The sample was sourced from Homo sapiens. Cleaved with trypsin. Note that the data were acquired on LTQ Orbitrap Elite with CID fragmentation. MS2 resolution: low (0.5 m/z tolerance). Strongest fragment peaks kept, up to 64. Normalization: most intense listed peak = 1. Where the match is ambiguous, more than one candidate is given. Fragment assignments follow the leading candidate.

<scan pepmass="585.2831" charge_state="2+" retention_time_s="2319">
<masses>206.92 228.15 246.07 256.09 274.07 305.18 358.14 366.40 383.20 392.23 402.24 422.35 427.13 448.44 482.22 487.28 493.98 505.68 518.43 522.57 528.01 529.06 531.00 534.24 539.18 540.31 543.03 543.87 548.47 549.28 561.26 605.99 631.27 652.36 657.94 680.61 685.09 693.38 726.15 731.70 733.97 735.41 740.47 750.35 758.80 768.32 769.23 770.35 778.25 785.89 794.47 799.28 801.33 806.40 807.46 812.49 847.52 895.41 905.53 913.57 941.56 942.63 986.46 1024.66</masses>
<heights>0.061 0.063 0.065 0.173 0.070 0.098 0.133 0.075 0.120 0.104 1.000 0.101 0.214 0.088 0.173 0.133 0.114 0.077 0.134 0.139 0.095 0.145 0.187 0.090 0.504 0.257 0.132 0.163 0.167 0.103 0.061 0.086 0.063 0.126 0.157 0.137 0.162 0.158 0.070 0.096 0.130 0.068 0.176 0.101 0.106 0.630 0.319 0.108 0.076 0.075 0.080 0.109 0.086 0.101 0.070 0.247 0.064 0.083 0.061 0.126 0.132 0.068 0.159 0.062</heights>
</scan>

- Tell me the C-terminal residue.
  Lysine, i.e. K.

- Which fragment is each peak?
  305.18: y3 +GTK, 402.24: y4 +P, 539.18: y5 +H, 652.36: y6 +L, 812.49: y7 +C(cam), 941.56: y8 +E, 528.01: y9^2+ +L, 358.14: b3 +(fo)-SLE, 631.27: b5 +C(cam)L, 768.32: b6 +H, 794.47: y7-18, 750.35: b6-18, 847.52: b7-18, 769.23: b6 isotope, 942.63: y8 isotope

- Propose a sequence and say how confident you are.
  (fo)-SLEC(cam)LHPGTK
ID confidence: highly likely, 85%
Alternative assignments: something unlisted [less likely, 15%]

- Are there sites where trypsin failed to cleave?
  The peptide contains none.